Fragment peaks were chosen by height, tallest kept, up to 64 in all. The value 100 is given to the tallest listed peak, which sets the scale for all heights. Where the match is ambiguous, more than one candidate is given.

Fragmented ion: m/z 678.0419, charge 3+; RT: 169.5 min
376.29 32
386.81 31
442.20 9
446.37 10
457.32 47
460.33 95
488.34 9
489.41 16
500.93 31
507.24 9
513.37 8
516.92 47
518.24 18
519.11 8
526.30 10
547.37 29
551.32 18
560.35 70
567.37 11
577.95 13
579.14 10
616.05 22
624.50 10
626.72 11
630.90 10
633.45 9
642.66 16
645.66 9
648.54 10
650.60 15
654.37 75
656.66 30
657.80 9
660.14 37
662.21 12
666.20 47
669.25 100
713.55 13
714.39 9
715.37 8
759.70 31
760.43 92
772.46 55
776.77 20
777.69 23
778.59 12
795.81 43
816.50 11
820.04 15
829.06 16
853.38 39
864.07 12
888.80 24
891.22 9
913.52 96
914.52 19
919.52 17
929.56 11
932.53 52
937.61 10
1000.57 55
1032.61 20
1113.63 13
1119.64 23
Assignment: (tmt)-LGM(ox)PQFLSPEAQSLLR
Conf.: 0.99
Not ruled out: none in contention
Modified residues: a TMT 6/10/11-plex tag on the N-terminus and oxidation on M3
Elemental formula: C88[13C]4H151N22[15N]O26S
Mass error: +0.6 ppm
Share of listed intensity explained: 32%
Backbone bonds with an ion: 8 of 15
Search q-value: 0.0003
Species: Homo sapiens
Order taken from the database: L1-M3, P4-Q5, E10-Q12, S13-L15
Annotated peaks: y8++ (457.32); y4+ (488.34); y9++ (500.93); b3+ (547.37); b8-H2O++ (551.32); b8++ (560.35); y11++ (630.90); b5+ (772.46); y7+ (816.50); b14-H2O++ (864.07); y8+ (913.52); y8+ 13C (914.52); b6+ (919.52); b15++ (929.56); y9+ (1000.57); b7+ (1032.61); y10+ (1113.63); b8+ (1119.64)

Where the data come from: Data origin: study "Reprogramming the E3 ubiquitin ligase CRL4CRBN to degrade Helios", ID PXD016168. Organism(s): Homo sapiens. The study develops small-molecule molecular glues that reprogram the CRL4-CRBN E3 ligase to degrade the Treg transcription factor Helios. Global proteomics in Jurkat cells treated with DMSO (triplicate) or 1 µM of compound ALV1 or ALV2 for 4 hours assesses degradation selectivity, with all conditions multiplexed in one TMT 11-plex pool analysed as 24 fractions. The sample: run type: fraction series; strain: Jurkat; material: cells; health: T-cell acute lymphoblastic leukemia cell line; time: 4 hours; tmt channels: vehicle (DMSO) x3, ALV1 1 µM, ALV2 1 µM; fraction: 8. Digestion of the proteins employed trypsin. Fragmentation by CID; spectra measured on Orbitrap Fusion Lumos. Fragments were measured at unit resolution, so match them within 0.5 m/z.